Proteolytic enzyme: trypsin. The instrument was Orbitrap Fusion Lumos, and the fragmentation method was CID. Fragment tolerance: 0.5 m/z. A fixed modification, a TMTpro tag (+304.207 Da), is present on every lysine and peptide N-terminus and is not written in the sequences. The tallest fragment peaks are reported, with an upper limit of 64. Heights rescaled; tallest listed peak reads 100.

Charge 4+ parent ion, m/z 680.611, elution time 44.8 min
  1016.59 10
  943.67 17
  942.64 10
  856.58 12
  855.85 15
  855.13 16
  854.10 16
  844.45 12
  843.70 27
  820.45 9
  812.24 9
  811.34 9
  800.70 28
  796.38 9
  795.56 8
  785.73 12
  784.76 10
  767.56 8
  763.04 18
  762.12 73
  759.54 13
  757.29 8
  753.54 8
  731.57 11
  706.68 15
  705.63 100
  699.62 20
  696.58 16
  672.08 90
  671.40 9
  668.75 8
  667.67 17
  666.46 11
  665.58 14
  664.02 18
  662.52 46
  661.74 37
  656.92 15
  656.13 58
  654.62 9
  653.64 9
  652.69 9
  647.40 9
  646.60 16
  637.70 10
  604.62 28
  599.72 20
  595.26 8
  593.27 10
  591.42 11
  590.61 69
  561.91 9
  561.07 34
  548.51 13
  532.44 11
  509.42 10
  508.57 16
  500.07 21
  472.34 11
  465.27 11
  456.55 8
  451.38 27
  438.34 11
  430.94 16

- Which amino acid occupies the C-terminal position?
  It is lysine (K).

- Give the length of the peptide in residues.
  Number of residues: 20.

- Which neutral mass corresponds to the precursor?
  The expression (m/z − 1.00728) × 4 evaluates to 2718.415 Da.

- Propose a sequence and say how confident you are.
  * DLLLTSSYLSDSGSTGEHTK, probability 99%

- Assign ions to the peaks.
  y11++ at 705.63, y12++ at 762.12, y10++ at 661.74, y8++ at 561.07, b12++ at 800.70, y13++ at 843.70, y1+ at 451.38, b10++ at 699.62, b4+ at 759.54, y9-H2O++ at 595.26

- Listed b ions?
  b4, b10 and b12.

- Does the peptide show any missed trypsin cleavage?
  None were missed.

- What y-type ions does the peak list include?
  y1, y8, y10, y11, y12 and y13.

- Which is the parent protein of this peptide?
  Amino acid transporter heavy chain SLC3A2 (SLC3A2, P08195), residues 397 to 416.